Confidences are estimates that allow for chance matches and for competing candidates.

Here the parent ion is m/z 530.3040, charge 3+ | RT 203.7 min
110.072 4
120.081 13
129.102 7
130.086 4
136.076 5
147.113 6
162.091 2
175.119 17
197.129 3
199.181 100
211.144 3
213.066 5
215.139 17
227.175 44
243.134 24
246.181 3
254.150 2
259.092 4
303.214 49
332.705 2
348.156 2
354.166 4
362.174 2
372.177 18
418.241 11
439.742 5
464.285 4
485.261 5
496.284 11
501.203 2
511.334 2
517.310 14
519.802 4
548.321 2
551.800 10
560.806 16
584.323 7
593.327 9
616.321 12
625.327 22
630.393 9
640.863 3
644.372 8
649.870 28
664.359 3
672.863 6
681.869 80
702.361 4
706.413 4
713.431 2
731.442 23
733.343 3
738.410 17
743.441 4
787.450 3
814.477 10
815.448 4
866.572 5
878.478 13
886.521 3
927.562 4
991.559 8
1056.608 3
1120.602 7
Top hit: LLLEELM[+15.9949]TIVDKR
Conf.: 99%
Theoretical neutral mass: 1587.8906 Da
Explained intensity: 84%
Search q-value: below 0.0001
Explained peaks: 175.119 = y1, 197.129 = int. TI-18, 199.181 = a2, 215.139 = int. TI, 227.175 = b2, 243.134 = int. LE, 259.092 = int. EE, 303.214 = y2, 354.166 = int. LEE-18, 362.174 = int. LM[+15.9949]T, 372.177 = int. LEE, 418.241 = y3, 439.742 = y7^2, 464.285 = y8-64^2, 485.261 = int. LLEE, 496.284 = y8^2, 517.310 = y4, 551.800 = y9-18^2, 560.806 = y9^2, 593.327 = y10-64^2, 616.321 = y10-18^2, 625.327 = y10^2, 630.393 = y5, 649.870 = y11-64^2, 672.863 = y11-18^2, 681.869 = y11^2, 706.413 = y12-64^2, 713.431 = y6-18, 731.442 = y6, 738.410 = y12^2, 814.477 = y7-64, 878.478 = y7, 927.562 = y8-64, 991.559 = y8, 1056.608 = y9-64, 1120.602 = y9

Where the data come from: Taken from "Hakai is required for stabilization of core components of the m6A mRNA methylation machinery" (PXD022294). Source organism: Drosophila melanogaster. Conditions of this sample: strain: S2R+; material: cells; genotype: control knockdown (lacZ dsRNA). The peptides result from digestion with trypsin. The fragmentation method was HCD, and the measurements were made on Q Exactive Plus.